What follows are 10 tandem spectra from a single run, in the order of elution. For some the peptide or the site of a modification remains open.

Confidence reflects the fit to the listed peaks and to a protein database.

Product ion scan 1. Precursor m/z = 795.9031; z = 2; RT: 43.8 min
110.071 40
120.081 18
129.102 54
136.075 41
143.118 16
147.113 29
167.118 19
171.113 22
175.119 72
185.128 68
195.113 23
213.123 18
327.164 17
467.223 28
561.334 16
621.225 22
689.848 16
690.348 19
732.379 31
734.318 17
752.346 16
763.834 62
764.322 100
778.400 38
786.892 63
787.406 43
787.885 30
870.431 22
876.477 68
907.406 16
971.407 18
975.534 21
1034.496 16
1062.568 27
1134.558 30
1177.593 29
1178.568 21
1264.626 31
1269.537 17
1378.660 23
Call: (+42.01)-GLNSDSVTEETLRK (favoured)
What each peak is: y7+ = 876.477, a2+ = 185.128, prec-H2O++ = 786.892, y1-H2O+ = 129.102, y11+ = 1264.626, y1+ = 147.113, y10+ = 1177.593, y9+ = 1062.568, b2-H2O+ = 195.113, y12+ = 1378.660, y8+ = 975.534, y12++ M+1 = 690.348, b2+ = 213.123, b3+ = 327.164, y12++ = 689.848

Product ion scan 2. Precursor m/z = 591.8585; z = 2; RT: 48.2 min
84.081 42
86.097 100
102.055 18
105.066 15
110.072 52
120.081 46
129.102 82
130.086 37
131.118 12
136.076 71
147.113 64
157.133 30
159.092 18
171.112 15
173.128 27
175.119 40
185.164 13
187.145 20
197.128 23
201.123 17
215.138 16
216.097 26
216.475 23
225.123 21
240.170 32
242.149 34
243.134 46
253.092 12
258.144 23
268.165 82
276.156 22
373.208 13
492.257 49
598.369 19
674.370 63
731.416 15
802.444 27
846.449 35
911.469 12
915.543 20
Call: (+26.02)-IQLKPTSIEK (uncertain)
What each peak is: Imm-L/I = 86.097, y1-H2O+ = 129.102, b2+ = 268.165, y1+ = 147.113, y6+ = 674.370, Imm-K-NH3 = 84.081, y1-NH3+ = 130.086, a2+ = 240.170, y2-H2O+ = 258.144, y2+ = 276.156, y8+ = 915.543, Imm-E = 102.055

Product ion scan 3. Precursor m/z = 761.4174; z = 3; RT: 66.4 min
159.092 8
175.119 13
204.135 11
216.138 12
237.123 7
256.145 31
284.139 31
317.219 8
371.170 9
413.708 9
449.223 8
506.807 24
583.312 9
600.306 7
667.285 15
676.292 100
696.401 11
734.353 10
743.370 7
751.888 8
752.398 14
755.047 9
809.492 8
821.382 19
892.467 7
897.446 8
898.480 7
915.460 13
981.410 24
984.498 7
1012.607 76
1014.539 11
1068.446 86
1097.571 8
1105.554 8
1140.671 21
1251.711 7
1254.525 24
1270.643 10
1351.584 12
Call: SSKPAASQSAVQGAPGSVLEILGK (probable)
PTMs: none
Monoisotopic mass: 2281.2278 Da
Precursor error: +1.1 ppm
Share of listed intensity explained: 29%
Cleavages seen: 6 of 23
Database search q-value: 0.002
Protein's organism: Mus musculus
Stretches of unproven order: S1-A10, V11-Q12, P15-I21, G23-K24
What each peak is: y10+ = 1012.607, y10++ = 506.807, y12+ = 1140.671, b10+ = 915.460, y2+ = 204.135, b14+ = 1270.643, internal PGSVLE = 583.312, b9-H2O++ = 413.708, b10-H2O++ = 449.223, y3+ = 317.219, b10-H2O+ = 897.446, b13++ = 600.306

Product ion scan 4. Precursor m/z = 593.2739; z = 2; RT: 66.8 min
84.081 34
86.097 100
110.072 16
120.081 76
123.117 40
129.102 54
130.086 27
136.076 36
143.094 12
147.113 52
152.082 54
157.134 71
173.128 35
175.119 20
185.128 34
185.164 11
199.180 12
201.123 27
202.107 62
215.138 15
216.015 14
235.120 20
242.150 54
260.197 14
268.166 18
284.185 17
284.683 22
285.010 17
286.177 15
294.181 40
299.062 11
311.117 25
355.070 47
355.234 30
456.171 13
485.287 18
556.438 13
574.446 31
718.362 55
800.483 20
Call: (+42.01)-HMYVFGDFK (outside chance)
What each peak is: Imm-F = 120.081, y1-H2O+ = 129.102, a1+ = 152.082, y1+ = 147.113, y2+ = 294.181, Imm-Y = 136.076, Imm-K-NH3 = 84.081, y1-NH3+ = 130.086, b2+ = 311.117, Imm-H = 110.072, b3-H2O+ = 456.171

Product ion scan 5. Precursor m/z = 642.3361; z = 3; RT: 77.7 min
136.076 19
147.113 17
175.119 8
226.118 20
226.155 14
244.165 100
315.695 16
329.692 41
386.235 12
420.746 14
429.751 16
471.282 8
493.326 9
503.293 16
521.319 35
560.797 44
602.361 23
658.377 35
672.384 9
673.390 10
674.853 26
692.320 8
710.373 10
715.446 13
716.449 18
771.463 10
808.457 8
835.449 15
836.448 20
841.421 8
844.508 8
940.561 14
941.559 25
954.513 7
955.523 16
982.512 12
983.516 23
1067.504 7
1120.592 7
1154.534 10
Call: (+26.02)-QRPIHLSFDIDAFDPK (probable)
PTMs: an acetaldehyde adduct on the N-terminus
Monoisotopic mass: 1923.9843 Da
Precursor error: +1.1 ppm
Share of listed intensity explained: 58%
Cleavages seen: 10 of 15
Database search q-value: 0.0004
Protein's organism: Mus musculus
Stretches of unproven order: Q1-I4, F8-D9, F13-D14
What each peak is: y2+ = 244.165, b9++ = 560.797, b5++ = 329.692, b5+ = 658.377, b4+ = 521.319, b11++ = 674.853, y1+ = 147.113, b7++ = 429.751, y2-H2O+ = 226.155, b7-H2O++ = 420.746, b6++ = 386.235, y10+ = 1154.534, b12++ = 710.373, b6+ = 771.463, a4+ = 493.326, b14++ = 841.421, y6+ = 692.320, y9+ = 1067.504, b9+ = 1120.592

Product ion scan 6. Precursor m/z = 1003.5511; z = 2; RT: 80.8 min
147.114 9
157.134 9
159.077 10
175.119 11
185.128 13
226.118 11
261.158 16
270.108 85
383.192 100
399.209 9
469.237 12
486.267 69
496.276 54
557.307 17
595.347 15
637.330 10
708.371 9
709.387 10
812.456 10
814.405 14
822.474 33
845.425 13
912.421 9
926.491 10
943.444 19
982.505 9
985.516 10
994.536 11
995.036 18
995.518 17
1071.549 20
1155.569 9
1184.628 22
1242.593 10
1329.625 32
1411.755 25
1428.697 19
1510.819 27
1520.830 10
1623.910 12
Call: (+26.02)-DQLIVNLLKEEQAPQNK (probable)
PTMs: an acetaldehyde adduct on the N-terminus
Monoisotopic mass: 2005.0844 Da
Precursor error: +1.6 ppm
Share of listed intensity explained: 75%
Cleavages seen: 13 of 16
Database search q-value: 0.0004
Protein's organism: Mus musculus
Stretches of unproven order: D1-Q2, E11-Q12, P14-Q15
What each peak is: b3+ = 383.192, b2+ = 270.108, y4+ = 486.267, b4+ = 496.276, b7+ = 822.474, y13+ = 1510.819, y12+ = 1411.755, y10+ = 1184.628, y9+ = 1071.549, y8+ = 943.444, prec-NH3++ = 995.036, y5+ = 557.307, y2+ = 261.158, b5+ = 595.347, y7+ = 814.405, y4-NH3+ = 469.237, y14+ = 1623.910, internal PQ = 226.118, prec-H2O++ = 994.536, b13+ = 1520.830, b6+ = 709.387, y14++ = 812.456, y1+ = 147.114

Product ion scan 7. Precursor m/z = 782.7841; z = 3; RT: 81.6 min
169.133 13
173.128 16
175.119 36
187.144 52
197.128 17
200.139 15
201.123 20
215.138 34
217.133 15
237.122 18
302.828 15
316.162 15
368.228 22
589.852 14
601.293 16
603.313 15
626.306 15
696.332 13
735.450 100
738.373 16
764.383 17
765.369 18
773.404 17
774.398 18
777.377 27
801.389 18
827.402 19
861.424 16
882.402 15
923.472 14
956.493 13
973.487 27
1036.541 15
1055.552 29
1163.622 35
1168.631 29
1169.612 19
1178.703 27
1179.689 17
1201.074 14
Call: TDIAVHTFLGIPFAKPPVGPLR (uncertain)
What each peak is: y7+ = 735.450, y1+ = 175.119, b11+ = 1168.631, b10+ = 1055.552, y11+ = 1178.703, y7++ = 368.228, b7+ = 738.373, y11++ = 589.852

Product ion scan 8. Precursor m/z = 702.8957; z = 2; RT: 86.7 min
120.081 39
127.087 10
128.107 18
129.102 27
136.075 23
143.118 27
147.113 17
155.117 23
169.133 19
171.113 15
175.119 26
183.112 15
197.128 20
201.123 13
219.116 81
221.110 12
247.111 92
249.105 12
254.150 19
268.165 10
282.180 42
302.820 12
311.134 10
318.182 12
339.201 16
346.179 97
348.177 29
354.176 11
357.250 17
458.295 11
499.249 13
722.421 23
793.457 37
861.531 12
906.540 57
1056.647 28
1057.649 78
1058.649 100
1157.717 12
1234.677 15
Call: AVS(+27.99)NVIASLIYAR (outside chance)
What each peak is: y8+ = 906.540, y7+ = 793.457, a2+ = 143.118, y1+ = 175.119, Imm-Y = 136.075, y6+ = 722.421, y11+ = 1234.677, b2+ = 171.113, b5+ = 499.249

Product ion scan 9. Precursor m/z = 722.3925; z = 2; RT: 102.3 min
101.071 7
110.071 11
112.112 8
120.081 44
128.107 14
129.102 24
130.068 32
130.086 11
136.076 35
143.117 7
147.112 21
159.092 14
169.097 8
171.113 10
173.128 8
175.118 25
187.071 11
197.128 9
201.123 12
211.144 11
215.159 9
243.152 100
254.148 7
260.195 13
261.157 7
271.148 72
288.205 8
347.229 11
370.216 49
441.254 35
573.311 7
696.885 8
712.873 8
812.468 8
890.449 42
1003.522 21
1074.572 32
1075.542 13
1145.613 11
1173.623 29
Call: (+26.02)-IMVALGEEDLSIK (probable)
PTMs: an acetaldehyde adduct on the N-terminus
Monoisotopic mass: 1442.7691 Da
Precursor error: +1.0 ppm
Share of listed intensity explained: 64%
Cleavages seen: 7 of 12
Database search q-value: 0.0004
Protein's organism: Mus musculus
Stretches of unproven order: I1-M2, G6-L10
What each peak is: a2+ = 243.152, b2+ = 271.148, b3+ = 370.216, y8+ = 890.449, b4+ = 441.254, y10+ = 1074.572, y11+ = 1173.623, y1-H2O+ = 129.102, y9+ = 1003.522, y1+ = 147.112, y2+ = 260.195, internal LS = 201.123, y3+ = 347.229, y1-NH3+ = 130.086, internal GE = 187.071, internal VA = 171.113, a1+ = 112.112, internal LS-CO = 173.128, internal VA-CO = 143.117

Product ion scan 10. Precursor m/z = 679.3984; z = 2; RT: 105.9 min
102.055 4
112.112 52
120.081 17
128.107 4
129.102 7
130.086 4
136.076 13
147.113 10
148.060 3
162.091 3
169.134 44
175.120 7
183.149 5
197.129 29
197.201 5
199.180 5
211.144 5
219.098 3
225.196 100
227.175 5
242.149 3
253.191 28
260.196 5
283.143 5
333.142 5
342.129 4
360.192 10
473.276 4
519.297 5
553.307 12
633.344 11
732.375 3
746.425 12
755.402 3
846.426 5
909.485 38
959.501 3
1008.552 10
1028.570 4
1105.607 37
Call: (+26.02)-LLPVYLNC(+57.02)VLK (favoured)
What each peak is: a2+ = 225.196, a1+ = 112.112, internal PV-CO = 169.134, y7+ = 909.485, y9+ = 1105.607, internal PV = 197.129, b2+ = 253.191, Imm-Y = 136.076, y9++ = 553.307, y6+ = 746.425, y5+ = 633.344, internal PVY = 360.192, y1+ = 147.113, y8+ = 1008.552, y1-H2O+ = 129.102, y4+ = 519.297, y2+ = 260.196, internal LP = 211.144, internal LP-CO = 183.149, y1-NH3+ = 130.086, internal LPVY = 473.276

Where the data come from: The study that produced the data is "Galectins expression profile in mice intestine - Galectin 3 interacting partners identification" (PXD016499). Source species: Mus musculus. The proteins underwent trypsin digestion. Dissociation method: HCD.